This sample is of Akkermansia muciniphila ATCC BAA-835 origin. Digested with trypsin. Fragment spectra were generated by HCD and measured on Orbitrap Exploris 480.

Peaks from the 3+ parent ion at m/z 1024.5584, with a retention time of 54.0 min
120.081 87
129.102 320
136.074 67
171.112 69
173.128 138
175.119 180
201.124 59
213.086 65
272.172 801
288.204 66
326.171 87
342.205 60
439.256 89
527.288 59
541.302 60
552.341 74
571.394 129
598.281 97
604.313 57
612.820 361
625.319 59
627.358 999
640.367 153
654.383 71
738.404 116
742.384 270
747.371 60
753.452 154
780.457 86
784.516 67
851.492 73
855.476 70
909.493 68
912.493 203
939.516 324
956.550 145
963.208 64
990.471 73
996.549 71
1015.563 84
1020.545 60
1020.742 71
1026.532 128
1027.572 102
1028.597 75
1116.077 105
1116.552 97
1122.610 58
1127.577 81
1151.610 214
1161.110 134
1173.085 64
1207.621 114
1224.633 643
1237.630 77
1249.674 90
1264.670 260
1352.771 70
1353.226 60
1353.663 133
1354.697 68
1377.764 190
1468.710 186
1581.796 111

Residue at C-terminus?
Arginine, written R.

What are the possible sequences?
VGLADALLGEPDLLILDEPTNGLDPNQIR (90%)

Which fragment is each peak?
129.102	a2
171.112	internal GL
175.119	y1
213.086	internal PD
288.204	y2
326.171	internal PDL
342.205	internal DLL
439.256	internal PDLL
527.288	b6
552.341	internal PDLLI
598.281	internal PTNGLD
604.313	y11-NH3++
612.820	y11++
627.358	y5
640.367	b7
742.384	y6
753.452	b8
855.476	y7
912.493	y8
939.516	b10
1026.532	y9
1127.577	y10
1207.621	y11-NH3
1224.633	y11
1264.670	b13
1353.663	y12
1377.764	b14
1468.710	y13
1581.796	y14

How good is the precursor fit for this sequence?
The theoretical m/z is 1024.5468, which gives an error of +11.3 ppm.

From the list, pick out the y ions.
y1, y2, y5, y6, y7, y8, y9, y10, y11, y12, y13 and y14.

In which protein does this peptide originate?
ABC transporter related (Amuc_0003, B2UL61), residues 141 to 169.

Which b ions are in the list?
b6, b7, b8, b10, b13 and b14.